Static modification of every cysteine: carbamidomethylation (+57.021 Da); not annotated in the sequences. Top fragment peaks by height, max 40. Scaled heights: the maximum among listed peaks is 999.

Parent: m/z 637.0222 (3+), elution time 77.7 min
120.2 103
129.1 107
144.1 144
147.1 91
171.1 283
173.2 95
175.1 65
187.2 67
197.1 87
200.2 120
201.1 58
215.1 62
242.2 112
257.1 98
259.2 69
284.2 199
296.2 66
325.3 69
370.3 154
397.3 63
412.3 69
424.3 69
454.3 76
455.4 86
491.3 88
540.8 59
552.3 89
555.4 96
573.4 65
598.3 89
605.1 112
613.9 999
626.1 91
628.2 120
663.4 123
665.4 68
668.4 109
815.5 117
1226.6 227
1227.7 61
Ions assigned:
y1	147.1
y4	454.3
y5	555.4
y6	668.4
y7	815.5
y11	1226.6
y11(2+)	613.9
y12(2+)	663.4
b2	171.1
b3	242.2
b4	370.3
y1-H2O	129.1
y11-H2O(2+)	605.1
b7-H2O	665.4
a5	455.4
Imm-F	120.2
y11 13C	1227.7
Match: LGAQLTVPGEQFLTHAVK (high)
Modifications: none
Monoisotopic mass: 1908.0469 Da
Mass error: -1.1 ppm
Intensity explained: 59%
Bond coverage: 10 of 17
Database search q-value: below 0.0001
Precursor neutral mass: 1908.045 Da
Residues whose order the peaks leave open: L1-G2, L5-T6, P8-Q11, H15-V17

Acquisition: Sample from Salmonella phage SPN3US. Sample details: material: cells; medium: M9CA medium with glucose. Protease: trypsin. Source instrument: Orbitrap Fusion Lumos. Fragment tolerance: 0.5 m/z.